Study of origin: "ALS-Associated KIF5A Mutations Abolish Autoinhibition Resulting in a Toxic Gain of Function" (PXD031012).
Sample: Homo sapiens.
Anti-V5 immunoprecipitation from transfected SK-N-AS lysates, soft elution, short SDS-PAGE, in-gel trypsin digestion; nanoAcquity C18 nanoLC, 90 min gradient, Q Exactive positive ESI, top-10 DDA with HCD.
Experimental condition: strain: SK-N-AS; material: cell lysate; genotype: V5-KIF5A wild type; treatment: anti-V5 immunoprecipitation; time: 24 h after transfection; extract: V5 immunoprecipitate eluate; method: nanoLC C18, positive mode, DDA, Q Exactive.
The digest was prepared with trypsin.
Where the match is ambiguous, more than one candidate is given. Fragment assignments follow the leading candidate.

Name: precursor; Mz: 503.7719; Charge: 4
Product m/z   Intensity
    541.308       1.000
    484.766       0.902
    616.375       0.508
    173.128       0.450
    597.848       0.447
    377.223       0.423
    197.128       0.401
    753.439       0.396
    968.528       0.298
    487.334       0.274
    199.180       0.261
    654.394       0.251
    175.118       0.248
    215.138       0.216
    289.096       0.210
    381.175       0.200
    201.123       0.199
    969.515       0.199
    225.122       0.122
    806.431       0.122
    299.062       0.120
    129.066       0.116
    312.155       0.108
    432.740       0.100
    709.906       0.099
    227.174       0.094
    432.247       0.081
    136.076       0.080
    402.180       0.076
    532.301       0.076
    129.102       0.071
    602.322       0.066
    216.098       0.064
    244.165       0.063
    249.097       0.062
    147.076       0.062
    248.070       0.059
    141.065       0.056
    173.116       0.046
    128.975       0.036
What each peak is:
- 175.118: y1 +R
- 487.334: y4 +AKI
- 616.375: y5 +E
- 753.439: y6 +H
- 377.223: y6++
- 968.528: y8 +SQ
- 484.766: y8++
- 541.308: y9++ +I
- 597.848: y10++ +L
- 654.394: y11++ +L
- 432.247: y7-H2O++
- 432.740: y7-NH3++
- 532.301: y9-H2O++
- 709.906: y12-NH3++
- 225.122: b2-H2O
- 312.155: b3-H2O
- 215.138: a2
- 173.128: int(LS-CO)
- 199.180: int(LL-CO)
- 201.123: int(LS)
- 216.098: int(SQ)
- 227.174: int(LL)
- 248.070: int(SC[+57.0215])
- 289.096: int(C[+57.0215]Q)
- 402.180: int(C[+57.0215]QL)
Match: ELSSC[+57.0215]QLLISQHEAKIR
P(correct): 99%
PTMs: carbamidomethylation on C5
Monoisotopic mass: 2011.0521 Da
Precursor mass error: +3.2 ppm
Explained intensity: 80%
Backbone bonds with an ion: 8 of 16
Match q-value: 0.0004
Protein's organism: Homo sapiens
Precursor neutral mass: 2011.058 Da
Order taken from the database: E1-Q6, S10-Q11, A14-I16